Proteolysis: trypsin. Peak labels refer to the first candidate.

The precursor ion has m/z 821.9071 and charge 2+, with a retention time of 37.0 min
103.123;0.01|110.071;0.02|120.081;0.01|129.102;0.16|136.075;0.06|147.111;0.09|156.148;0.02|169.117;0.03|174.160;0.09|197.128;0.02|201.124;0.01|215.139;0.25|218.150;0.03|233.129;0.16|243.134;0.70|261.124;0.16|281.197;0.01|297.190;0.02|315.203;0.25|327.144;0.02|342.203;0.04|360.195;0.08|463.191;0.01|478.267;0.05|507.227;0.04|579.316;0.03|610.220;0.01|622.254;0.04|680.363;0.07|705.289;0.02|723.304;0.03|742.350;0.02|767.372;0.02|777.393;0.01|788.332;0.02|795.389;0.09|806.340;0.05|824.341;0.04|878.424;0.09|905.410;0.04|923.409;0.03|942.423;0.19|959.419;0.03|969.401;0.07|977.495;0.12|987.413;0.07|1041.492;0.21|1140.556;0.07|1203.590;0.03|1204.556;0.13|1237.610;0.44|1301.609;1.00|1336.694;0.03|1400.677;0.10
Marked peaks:
y(1) 147.111
y(2) 218.150
y(3) 315.203
y(4) 478.267
y(5) 579.316
y(6) 680.363
y(7) 795.389
y(8) 942.423
y(9) 1041.492
y(10) 1204.556
y(11) 1301.609
y(12) 1400.677
b(2) 243.134
b(3) 342.203
y(1)-H2O 129.102
y(2)-NH3 201.124
y(3)-H2O 297.190
y(8)-CH4SO 878.424
y(9)-CH4SO 977.495
y(10)-CH4SO 1140.556
y(11)-CH4SO 1237.610
a(2) 215.139
int. VP 197.128
int. PY-CO 233.129
int. PY 261.124
int. VPY 360.195
int. PYVM[Oxidation] 507.227
int. PYVM[Oxidation]D 622.254
int. PYVM[Oxidation]DT 723.304
immonium Y 136.075
Rank 1: LEVPYVM[Oxidation]DTTYPAK
Confidence: 99%
Mass error: +2.2 ppm; Matched intensity: 87%; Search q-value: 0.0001